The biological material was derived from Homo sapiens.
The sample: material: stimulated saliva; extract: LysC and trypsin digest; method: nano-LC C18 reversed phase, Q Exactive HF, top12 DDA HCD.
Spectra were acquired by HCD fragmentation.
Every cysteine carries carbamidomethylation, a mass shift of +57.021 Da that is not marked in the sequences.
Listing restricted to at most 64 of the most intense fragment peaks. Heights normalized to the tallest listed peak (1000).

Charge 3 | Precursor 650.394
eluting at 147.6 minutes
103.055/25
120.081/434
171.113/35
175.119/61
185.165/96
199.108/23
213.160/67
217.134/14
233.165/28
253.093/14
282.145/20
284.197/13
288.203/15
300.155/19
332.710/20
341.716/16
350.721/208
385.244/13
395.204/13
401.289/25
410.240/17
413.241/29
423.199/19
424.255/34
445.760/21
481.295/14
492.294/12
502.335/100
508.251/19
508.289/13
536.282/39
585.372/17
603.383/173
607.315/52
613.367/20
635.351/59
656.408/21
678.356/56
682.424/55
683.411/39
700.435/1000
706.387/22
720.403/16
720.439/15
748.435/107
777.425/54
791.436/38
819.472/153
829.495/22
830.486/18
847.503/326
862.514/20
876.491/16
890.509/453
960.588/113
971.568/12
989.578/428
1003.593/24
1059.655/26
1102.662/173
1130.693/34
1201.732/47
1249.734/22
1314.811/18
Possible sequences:
1. VLAVDHLAAVLFPTTLIR [0.99]
Mods: none | Molecular formula: C92H153N23O23 | Calculated monoisotopic mass: 1948.1510 Da | Precursor neutral mass: 1948.160 Da
Fragment annotation: 175.12 [y1+] | 288.20 [y2+] | 401.29 [y3+] | 502.34 [y4+] | 603.38 [y5+] | 700.44 [y6+] | 350.72 [y6++] | 847.50 [y7+] | 424.26 [y7++] | 960.59 [y8+] | 1059.66 [y9+] | 1130.69 [y10+] | 1201.73 [y11+] | 1314.81 [y12+] | 213.16 [b2+] | 284.20 [b3+] | 635.35 [b6+] | 748.44 [b7+] | 819.47 [b8+] | 410.24 [b8++] | 890.51 [b9+] | 445.76 [b9++] | 989.58 [b10+] | 1102.66 [b11+] | 1249.73 [b12+] | 585.37 [y5-H2O+] | 682.42 [y6-H2O+] | 683.41 [y6-NH3+] | 341.72 [y6-H2O++] | 829.50 [y7-H2O+] | 971.57 [b10-H2O+] | 185.17 [a2+] | 720.44 [a7+] | 862.51 [a9+] | 171.11 [internal-AV] | 199.11 [internal-PT] | 253.09 [internal-DH] | 282.15 [internal-PTT-H2O] | 300.16 [internal-PTT] | 413.24 [internal-PTTL] | 423.20 [internal-AVDH] | 120.08 [immonium F]